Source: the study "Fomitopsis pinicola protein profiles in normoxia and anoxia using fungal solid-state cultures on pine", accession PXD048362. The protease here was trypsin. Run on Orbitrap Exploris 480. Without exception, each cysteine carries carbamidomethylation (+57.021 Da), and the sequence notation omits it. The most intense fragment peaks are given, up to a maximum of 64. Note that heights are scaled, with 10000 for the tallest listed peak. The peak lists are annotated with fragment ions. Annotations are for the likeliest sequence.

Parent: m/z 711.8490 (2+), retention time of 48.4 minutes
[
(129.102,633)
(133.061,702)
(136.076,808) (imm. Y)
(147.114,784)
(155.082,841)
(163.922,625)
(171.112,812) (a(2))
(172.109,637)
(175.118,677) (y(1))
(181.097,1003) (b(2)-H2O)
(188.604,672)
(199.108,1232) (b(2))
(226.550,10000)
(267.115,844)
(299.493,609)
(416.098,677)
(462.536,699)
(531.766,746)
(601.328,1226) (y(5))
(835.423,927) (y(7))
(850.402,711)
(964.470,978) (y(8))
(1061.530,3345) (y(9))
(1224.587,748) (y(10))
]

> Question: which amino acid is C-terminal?
R, arginine.

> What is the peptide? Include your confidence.
PTYPEYAPSIER - 0.99

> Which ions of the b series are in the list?
b2.